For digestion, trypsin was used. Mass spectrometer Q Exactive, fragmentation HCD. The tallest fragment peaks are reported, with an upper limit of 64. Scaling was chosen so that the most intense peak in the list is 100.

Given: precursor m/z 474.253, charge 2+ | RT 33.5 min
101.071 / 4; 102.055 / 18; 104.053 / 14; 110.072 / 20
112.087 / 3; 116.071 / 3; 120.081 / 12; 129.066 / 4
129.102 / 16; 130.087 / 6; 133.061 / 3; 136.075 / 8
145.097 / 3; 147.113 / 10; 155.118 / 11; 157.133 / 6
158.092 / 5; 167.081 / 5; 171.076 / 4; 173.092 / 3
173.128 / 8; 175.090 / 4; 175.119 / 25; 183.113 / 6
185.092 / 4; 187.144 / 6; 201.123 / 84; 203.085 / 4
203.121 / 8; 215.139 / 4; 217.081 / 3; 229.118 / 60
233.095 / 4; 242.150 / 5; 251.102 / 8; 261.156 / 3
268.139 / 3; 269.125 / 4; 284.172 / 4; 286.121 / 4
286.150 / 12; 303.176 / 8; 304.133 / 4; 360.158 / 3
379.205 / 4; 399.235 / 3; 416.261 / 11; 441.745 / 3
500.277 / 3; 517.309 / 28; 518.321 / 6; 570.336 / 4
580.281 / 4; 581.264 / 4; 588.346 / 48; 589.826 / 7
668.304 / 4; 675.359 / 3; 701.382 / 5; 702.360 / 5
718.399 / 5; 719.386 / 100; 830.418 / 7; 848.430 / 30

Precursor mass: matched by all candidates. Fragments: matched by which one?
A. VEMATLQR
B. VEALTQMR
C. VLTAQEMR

A, sequence VEMATLQR. Match counts for b and y ions: 9 for A, 5 for B and 2 for C.

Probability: 99%
Matched peaks: y6+ = 719.39 | a2+ = 201.12 | b2+ = 229.12 | y5+ = 588.35 | y7+ = 848.43 | y4+ = 517.31 | y1+ = 175.12 | imm E = 102.06 | imm M = 104.05 | y2-NH3+ = 286.15 | y3+ = 416.26 | y2+ = 303.18 | y7-H2O+ = 830.42 | internal TL-CO = 187.14 | y1-NH3+ = 158.09 | y6-H2O+ = 701.38 | y6-NH3+ = 702.36 | internal LQ = 242.15 | internal MAT = 304.13 | internal MA-CO = 175.09 | y5-H2O+ = 570.34 | imm Q = 101.07 | internal TL = 215.14 | internal MA = 203.09 | internal MAT-H2O = 286.12 | b3+ = 360.16 | y4-NH3+ = 500.28 | internal AT = 173.09 | y3-NH3+ = 399.24 | internal AT-CO = 145.10 | imm R-NH3 = 112.09